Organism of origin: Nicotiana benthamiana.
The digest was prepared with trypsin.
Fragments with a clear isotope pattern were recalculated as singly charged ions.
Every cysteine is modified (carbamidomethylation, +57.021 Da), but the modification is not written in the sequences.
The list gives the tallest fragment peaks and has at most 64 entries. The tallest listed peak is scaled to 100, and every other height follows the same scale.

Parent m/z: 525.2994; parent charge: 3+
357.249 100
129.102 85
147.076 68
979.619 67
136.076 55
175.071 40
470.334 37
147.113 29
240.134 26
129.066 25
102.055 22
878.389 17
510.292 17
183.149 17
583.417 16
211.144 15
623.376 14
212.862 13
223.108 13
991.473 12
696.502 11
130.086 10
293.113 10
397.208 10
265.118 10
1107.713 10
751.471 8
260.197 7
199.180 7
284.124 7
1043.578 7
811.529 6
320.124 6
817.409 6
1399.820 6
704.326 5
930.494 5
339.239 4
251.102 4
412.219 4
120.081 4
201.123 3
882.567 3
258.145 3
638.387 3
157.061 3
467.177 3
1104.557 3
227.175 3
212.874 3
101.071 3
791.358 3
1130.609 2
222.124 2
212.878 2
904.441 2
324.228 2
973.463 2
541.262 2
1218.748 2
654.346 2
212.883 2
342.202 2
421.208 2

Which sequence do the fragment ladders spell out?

The precursor at m/z 525.2994, charge 3+, has a neutral mass of 1572.876 Da.

The y series goes from the C-terminus, and its starting value is water plus a proton (19.018):
y1 147.113: +128.095 = K
y2 260.197: +113.084 = L/I
y3 357.249: +97.052 = P
y4 470.334: +113.085 = L/I
y5 583.417: +113.083 = L/I
y6 696.502: +113.085 = L/I
y7 811.529: +115.027 = D
y8 882.567: +71.038 = A
y9 979.619: +97.052 = P
y10 1107.713: +128.094 = K
y12 1399.820: +292.107 = possibly E + Y
Gap between the last y ion and the whole peptide (MH+): 174.06 = perhaps S + S

Starting from a proton (1.007), the b series reads from the N-terminus:
b2 175.071: +174.064 = perhaps S + S
b4 467.177: +292.106 = possibly E + Y
b? 878.389: +411.212 = residues not identified by this step
b? 991.473: +113.084 = L/I
b? 1104.557: +113.084 = L/I

So far the sequence reads (174.064 Da)(292.106 Da)KPADLLLPLK, with masses in place of the unread parts. Any L could be I.

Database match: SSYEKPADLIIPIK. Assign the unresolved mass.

- SS: calculated 174.064, observed 174.064
- YE: calculated 292.106, observed 292.106
The whole peptide comes to 1572.876 Da, against 1572.876 measured.

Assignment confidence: very high
Peak assignments: imm E at 102.055; y1-H2O at 129.102; y1-NH3 at 130.086; imm Y at 136.076; a2 at 147.076; y1 at 147.113; b2-H2O at 157.061; b2 at 175.071; internal IP-CO at 183.149; internal LI-CO at 199.180; internal IP at 211.144; internal SY-CO at 223.108; internal LI at 227.175; internal EK-H2O at 240.134; internal SY at 251.102; internal EK at 258.145; y2 at 260.197; internal YE-CO at 265.118; internal PAD at 284.124; internal YE at 293.113; b3-H2O at 320.124; internal IIP at 324.228; y3-H2O at 339.239; internal DLI at 342.202; y3 at 357.249; internal PADL at 397.208; internal KPAD at 412.219; internal YEK at 421.208; b4 at 467.177; y4 at 470.334; internal PADLI at 510.292; y5 at 583.417; internal PADLII at 623.376; y6 at 696.502; y7 at 811.529; b8 at 878.389; y8 at 882.567; b9-H2O at 973.463; y9 at 979.619; b9 at 991.473; b10 at 1104.557; y10 at 1107.713; y11-H2O at 1218.748; y12 at 1399.820